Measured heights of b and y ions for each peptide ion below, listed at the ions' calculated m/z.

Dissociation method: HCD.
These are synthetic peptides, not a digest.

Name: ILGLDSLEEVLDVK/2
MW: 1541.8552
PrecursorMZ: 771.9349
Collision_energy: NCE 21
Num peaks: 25
147.113 119 y1
227.175 705 b2
246.181 235 y2
284.197 404 b3
361.208 271 y3
397.281 197 b4
474.292 152 y4
512.308 225 b5
573.361 106 y5
599.340 108 b6
658.851 160 y12^2
702.403 133 y6
712.424 91 b7
715.393 366 y13^2
831.446 320 y7
841.467 43 b8
944.530 153 y8
970.509 62 b9
1031.562 345 y9
1069.578 130 b10
1146.589 811 y10
1182.662 51 b11
1259.673 120 y11
1297.689 105 b12
1316.694 999 y12

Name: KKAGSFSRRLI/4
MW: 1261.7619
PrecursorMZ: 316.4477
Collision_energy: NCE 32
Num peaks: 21
129.102 547 b2^2
132.102 105 y1
193.132 12 b4^2
236.648 20 b5^2
245.186 26 y2
257.197 16 b2
279.198 18 y4^2
288.168 40 b8^3
293.512 9 y7^3
322.714 762 y5^2
336.198 30 y9^3
340.202 339 b9^3
378.896 24 y10^3
385.256 14 b4
396.248 999 y6^2
401.287 74 y3
439.764 521 y7^2
468.275 597 y8^2
472.288 15 b5
503.793 855 y9^2
567.841 23 y10^2

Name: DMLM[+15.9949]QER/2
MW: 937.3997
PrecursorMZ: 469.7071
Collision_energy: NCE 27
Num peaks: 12
175.119 95 y1
247.075 494 b2
290.131 32 y4^2
304.162 83 y2
346.673 491 y5^2
360.159 108 b3
412.194 87 y6^2
432.220 349 y3
507.194 34 b4
579.255 814 y4
692.340 999 y5
823.380 5 y6

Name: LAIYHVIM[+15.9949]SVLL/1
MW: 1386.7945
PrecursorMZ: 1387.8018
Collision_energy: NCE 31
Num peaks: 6
598.335 673 b5
697.403 999 b6
810.487 451 b7
957.523 212 b8
1044.555 105 b9
1143.623 110 b10

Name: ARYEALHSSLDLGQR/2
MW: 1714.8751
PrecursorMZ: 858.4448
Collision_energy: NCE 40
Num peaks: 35
175.119 338 y1
228.146 139 b2
303.178 33 y2
360.199 82 y3
391.209 26 b3
421.219 136 b7^2
464.735 107 b8^2
473.283 999 y4
506.762 38 y9^2
508.251 39 b9^2
520.251 173 b4
563.304 41 y10^2
564.793 11 b10^2
588.310 54 y5
591.289 99 b5
622.307 199 b11^2
678.849 13 b12^2
701.394 22 y6
704.373 232 b6
707.360 15 b13^2
771.389 16 b14^2
788.426 93 y7
841.432 90 b7
875.458 250 y8
928.464 13 b8
1012.517 198 y9
1015.496 24 b9
1125.601 73 y10
1128.580 20 b10
1196.638 86 y11
1243.607 270 b11
1325.681 47 y12
1413.712 25 b13
1488.744 48 y13
1541.771 14 b14

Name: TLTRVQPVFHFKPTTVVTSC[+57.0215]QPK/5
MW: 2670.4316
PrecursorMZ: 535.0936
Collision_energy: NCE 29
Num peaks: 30
147.113 127 y1
215.139 206 b2
244.166 223 y2
310.147 59 y5^2
350.211 63 b6^2
360.671 80 y6^2
372.224 26 y3
398.737 68 b7^2
410.205 30 y7^2
448.272 34 b8^2
498.266 26 y13^3
510.263 20 y9^2
532.255 175 y4
551.647 23 b14^3
585.330 60 b15^3
590.335 89 b10^2
619.287 408 y5
663.870 47 b11^2
673.361 25 y12^2
699.415 116 b6
720.334 999 y6
727.917 94 b12^2
819.403 239 y7
826.967 62 b14^2
842.449 30 b22^3
877.491 52 b15^2
895.536 36 b8
918.471 49 y8
927.025 38 b16^2
1042.604 68 b9

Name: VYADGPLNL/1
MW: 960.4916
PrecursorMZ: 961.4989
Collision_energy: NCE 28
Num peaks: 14
246.145 311 y2
263.139 180 b2
334.176 55 b3
359.229 42 y3
449.203 125 b4
456.282 999 y4
506.225 176 b5
513.303 677 y5
603.277 131 b6
628.330 267 y6
699.367 385 y7
716.361 381 b7
830.404 304 b8
862.430 84 y8

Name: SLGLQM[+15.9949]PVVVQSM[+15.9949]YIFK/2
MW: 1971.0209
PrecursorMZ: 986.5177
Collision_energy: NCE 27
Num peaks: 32
147.113 36 y1
201.123 52 b2
258.145 244 b3
294.181 151 y2
371.229 135 b4
407.265 50 y3
499.287 132 b5
570.329 55 y4
615.334 6 y10^2
646.323 344 b6
663.860 70 y11^2
717.364 36 y5
737.378 125 y12^2
743.376 19 b7
801.407 123 y13^2
804.396 153 y6
842.444 55 b8
857.949 28 y14^2
886.460 80 y15^2
932.455 202 y7
941.512 85 b9
943.002 15 y16^2
1031.523 333 y8
1040.581 56 b10
1130.591 195 y9
1229.660 44 y10
1326.713 999 y11
1473.748 208 y12
1565.770 11 b14
1601.807 60 y13
1678.854 9 b15
1771.912 17 y15

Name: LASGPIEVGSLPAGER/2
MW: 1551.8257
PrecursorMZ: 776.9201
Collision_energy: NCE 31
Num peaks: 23
175.119 332 y1
185.128 152 b2
272.160 43 b3
329.182 67 b4
361.183 39 y3
426.235 42 b5
529.273 595 y5
612.833 251 y12^2
641.344 62 y13^2
642.357 138 y6
668.361 108 b7
684.859 52 y14^2
720.378 105 y15^2
729.389 169 y7
767.430 289 b8
786.410 999 y8
885.479 659 y9
911.483 54 b10
1014.521 563 y10
1127.605 100 y11
1224.658 192 y12
1281.680 87 y13
1368.712 99 y14

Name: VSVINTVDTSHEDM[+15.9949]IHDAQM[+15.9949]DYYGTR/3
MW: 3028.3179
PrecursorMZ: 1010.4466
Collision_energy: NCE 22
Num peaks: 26
175.119 117 y1
187.108 107 b2
286.176 382 b3
399.260 180 b4
513.303 119 b5
659.315 244 y5
686.783 264 y11^2
743.325 105 y12^2
816.843 118 y13^2
828.446 120 b8
874.356 100 y14^2
897.920 158 b16^2
938.877 135 y15^2
955.433 219 b17^2
1007.407 137 y16^2
1050.923 288 y17^2
1101.447 260 y18^2
1158.960 999 y19^2
1186.012 175 b21^2
1208.495 557 y20^2
1235.500 198 y10
1259.018 415 y21^2
1316.040 887 y22^2
1372.559 134 y11
1372.582 134 y23^2
1397.654 135 b13

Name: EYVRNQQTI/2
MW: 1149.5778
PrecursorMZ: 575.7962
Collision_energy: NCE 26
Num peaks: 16
132.102 280 y1
233.150 954 y2
293.113 307 b2
361.208 79 y3
392.182 34 b3
395.696 126 b6^2
459.725 223 b7^2
510.249 516 b8^2
548.283 120 b4
603.310 27 y5
662.326 118 b5
759.411 327 y6
790.384 406 b6
858.479 389 y7
918.443 999 b7
1019.490 225 b8

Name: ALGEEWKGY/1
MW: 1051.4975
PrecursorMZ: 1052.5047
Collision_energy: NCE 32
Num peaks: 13
185.128 164 b2
242.150 174 b3
367.198 999 y3
371.193 286 b4
500.235 431 b5
553.277 394 y4
682.320 102 y5
686.314 453 b6
811.362 32 y6
814.409 123 b7
868.384 128 y7
871.431 346 b8
981.468 39 y8

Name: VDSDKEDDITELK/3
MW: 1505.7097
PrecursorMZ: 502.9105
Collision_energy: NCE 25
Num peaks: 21
147.113 29 y1
215.103 174 b2
245.647 4 y4^2
260.197 65 y2
302.189 4 y5^2
389.239 9 y3
395.167 4 b7^2
452.680 18 b8^2
490.287 109 y4
545.785 53 y9^2
559.746 2 b10^2
603.298 24 y10^2
603.371 32 y5
646.814 690 y11^2
704.328 999 y12^2
718.398 28 y6
833.425 24 y7
904.353 64 b8
962.468 38 y8
1017.437 5 b9
1090.563 4 y9

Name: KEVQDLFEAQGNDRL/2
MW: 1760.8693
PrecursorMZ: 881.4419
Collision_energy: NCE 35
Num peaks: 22
132.102 10 y1
258.145 346 b2
288.203 920 y2
357.213 487 b3
403.230 102 y3
485.272 131 b4
517.273 65 y4
574.294 476 y5
600.299 310 b5
702.353 299 y6
713.383 124 b6
773.390 874 y7
815.895 33 b14^2
860.451 71 b7
902.433 622 y8
989.494 51 b8
1049.501 999 y9
1060.531 27 b9
1162.585 586 y10
1277.612 512 y11
1405.671 195 y12
1504.739 93 y13